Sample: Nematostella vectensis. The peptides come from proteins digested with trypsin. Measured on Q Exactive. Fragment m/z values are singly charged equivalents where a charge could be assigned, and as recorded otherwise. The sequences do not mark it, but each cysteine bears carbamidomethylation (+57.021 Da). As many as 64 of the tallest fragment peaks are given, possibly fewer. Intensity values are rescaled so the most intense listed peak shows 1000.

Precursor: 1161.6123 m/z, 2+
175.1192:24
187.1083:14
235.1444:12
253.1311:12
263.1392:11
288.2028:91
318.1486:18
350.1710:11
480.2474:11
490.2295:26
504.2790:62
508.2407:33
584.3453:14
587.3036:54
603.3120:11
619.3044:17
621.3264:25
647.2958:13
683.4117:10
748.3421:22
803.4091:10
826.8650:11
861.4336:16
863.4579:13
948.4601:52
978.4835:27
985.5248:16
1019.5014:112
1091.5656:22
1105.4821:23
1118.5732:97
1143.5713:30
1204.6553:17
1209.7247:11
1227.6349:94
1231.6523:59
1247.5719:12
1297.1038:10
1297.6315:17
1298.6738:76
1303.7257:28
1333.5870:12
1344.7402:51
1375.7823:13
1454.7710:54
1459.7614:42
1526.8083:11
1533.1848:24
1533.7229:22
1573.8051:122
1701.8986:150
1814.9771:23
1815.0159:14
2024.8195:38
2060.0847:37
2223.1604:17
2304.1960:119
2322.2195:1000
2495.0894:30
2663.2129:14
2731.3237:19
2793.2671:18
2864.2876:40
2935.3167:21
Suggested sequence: VYSSAIKNDLLVASLEDSEIR
Probability: 0.99
Modifications: none
Monoisotopic mass: 2321.2115 Da
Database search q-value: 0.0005
Protein: FAS1 domain-containing protein (NEMVEDRAFT_v1g957, A7SGF8)
Residues: 90-110
Organism: Nematostella vectensis
Measured neutral mass: 2321.210 Da
Ions assigned:
175.1192:24 y1
187.1083:14 none
235.1444:12 a2
253.1311:12 none
263.1392:11 b2
288.2028:91 y2
318.1486:18 none
350.1710:11 b3
480.2474:11 a5
490.2295:26 b5-H2O
504.2790:62 y4
508.2407:33 b5
584.3453:14 none
587.3036:54 none
603.3120:11 b6-H2O
619.3044:17 y5
621.3264:25 b6
647.2958:13 none
683.4117:10 none
748.3421:22 y6
803.4091:10 none
826.8650:11 none
861.4336:16 y7
863.4579:13 b8
948.4601:52 y8
978.4835:27 b9
985.5248:16 none
1019.5014:112 y9
1091.5656:22 b10
1105.4821:23 none
1118.5732:97 y10
1143.5713:30 none
1204.6553:17 b11
1209.7247:11 none
1227.6349:94 none
1231.6523:59 y11
1247.5719:12 none
1297.1038:10 none
1297.6315:17 none
1298.6738:76 none
1303.7257:28 b12
1333.5870:12 none
1344.7402:51 y12
1375.7823:13 none
1454.7710:54 none
1459.7614:42 y13
1526.8083:11 none
1533.1848:24 none
1533.7229:22 none
1573.8051:122 y14
1701.8986:150 y15
1814.9771:23 y16
1815.0159:14 none
2024.8195:38 none
2060.0847:37 y19
2223.1604:17 y20
2304.1960:119 none
2322.2195:1000 p
2495.0894:30 none
2663.2129:14 none
2731.3237:19 none
2793.2671:18 none
2864.2876:40 none
2935.3167:21 none